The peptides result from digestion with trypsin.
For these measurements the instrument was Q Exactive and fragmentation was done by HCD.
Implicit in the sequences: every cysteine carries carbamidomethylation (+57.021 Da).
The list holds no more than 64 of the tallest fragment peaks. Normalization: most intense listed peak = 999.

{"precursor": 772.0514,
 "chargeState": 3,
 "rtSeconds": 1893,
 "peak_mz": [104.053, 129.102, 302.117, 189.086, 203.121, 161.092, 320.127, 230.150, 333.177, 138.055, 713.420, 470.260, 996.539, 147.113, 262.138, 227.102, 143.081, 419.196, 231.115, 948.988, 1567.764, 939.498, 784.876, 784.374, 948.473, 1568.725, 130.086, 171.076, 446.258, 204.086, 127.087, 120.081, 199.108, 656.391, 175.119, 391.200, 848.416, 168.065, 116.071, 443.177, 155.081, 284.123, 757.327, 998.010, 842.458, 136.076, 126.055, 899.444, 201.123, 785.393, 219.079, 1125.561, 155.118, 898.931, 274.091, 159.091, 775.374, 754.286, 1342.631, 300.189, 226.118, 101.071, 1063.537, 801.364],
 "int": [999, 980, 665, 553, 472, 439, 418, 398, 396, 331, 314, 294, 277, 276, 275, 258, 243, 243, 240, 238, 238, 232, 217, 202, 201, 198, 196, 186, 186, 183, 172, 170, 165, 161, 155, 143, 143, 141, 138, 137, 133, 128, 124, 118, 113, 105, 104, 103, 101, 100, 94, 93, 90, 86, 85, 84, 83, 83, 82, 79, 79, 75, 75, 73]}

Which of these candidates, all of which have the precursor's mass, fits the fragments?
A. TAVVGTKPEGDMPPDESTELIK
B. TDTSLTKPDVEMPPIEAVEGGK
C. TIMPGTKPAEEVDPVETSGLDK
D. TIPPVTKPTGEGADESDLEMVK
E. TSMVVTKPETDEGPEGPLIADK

It's E: TSMVVTKPETDEGPEGPLIADK. Count of matched b and y ions: 1 for A, 4 for B, 2 for C, 2 for D and 21 for E.

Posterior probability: 99%
Peak annotations:
y1 +K: 147.113
y2 +D: 262.138
y3 +A: 333.177
y4 +I: 446.258
y6 +PL: 656.391
y7 +G: 713.420
y8 +E: 842.458
y9 +P: 939.498
y9^2: 470.260
y10 +G: 996.539
y11 +E: 1125.561
y15: 1567.764
y15^2: 784.374
y16^2 +K: 848.416
y18^2 +VT: 948.473
y19^2 +V: 998.010
y20^2 +M: 1063.537
b2 +TS: 189.086
b3 +M: 320.127
b4 +V: 419.196
b15^2: 801.364
y1-H2O: 129.102
y1-NH3: 130.086
y15-H2O^2: 775.374
b2-H2O: 171.076
b3-H2O: 302.117
a2: 161.092
a4: 391.200
int. GP-CO: 127.087
int. GP: 155.081
int. PE-CO: 199.108
int. VT: 201.123
int. MV-CO: 203.121
int. SM: 219.079
int. PE: 227.102
int. TK: 230.150
int. MV: 231.115
int. EGP: 284.123
int. VVT: 300.189
int. PETD: 443.177
imm(M): 104.053
y15^2 M+1: 784.876